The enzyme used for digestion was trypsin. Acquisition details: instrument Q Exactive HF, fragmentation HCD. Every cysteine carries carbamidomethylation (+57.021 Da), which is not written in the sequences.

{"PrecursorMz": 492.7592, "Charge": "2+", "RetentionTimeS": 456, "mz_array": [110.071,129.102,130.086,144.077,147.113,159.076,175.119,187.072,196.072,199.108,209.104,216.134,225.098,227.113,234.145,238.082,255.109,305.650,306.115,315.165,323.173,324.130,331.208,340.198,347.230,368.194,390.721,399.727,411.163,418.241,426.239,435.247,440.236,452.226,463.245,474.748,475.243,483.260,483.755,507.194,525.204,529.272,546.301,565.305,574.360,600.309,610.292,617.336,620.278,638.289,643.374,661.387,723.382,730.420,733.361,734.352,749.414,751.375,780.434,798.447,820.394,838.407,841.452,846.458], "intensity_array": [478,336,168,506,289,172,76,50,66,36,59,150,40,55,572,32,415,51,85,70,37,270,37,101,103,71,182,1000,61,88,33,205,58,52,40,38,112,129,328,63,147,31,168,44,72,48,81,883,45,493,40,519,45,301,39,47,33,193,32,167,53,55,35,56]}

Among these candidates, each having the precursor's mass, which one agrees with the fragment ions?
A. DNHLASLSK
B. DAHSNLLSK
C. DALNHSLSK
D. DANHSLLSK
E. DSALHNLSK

Which one? B, DAHSNLLSK. Counting the matched b and y ions gives 7 for A, 15 for B, 10 for C, 11 for D and 7 for E.

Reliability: firm
Matched peaks: 110.071 (imm H), 129.102 (y1-H2O), 130.086 (y1-NH3), 147.113 (y1), 159.076 (a2), 187.072 (b2), 209.104 (int AH), 216.134 (y2-H2O), 225.098 (int HS), 234.145 (y2), 315.165 (int SNL), 324.130 (b3), 347.230 (y3), 390.721 (y7-H2O²⁺), 399.727 (y7²⁺), 411.163 (b4), 426.239 (y8-H2O²⁺), 435.247 (y8²⁺), 452.226 (int HSNL), 483.755 (prec-H2O²⁺), 507.194 (b5-H2O), 525.204 (b5), 574.360 (y5), 610.292 (a6), 620.278 (b6-H2O), 638.289 (b6), 643.374 (y6-H2O), 661.387 (y6), 723.382 (a7), 733.361 (b7-H2O), 734.352 (b7-NH3), 751.375 (b7), 780.434 (y7-H2O), 798.447 (y7), 820.394 (b8-H2O), 838.407 (b8)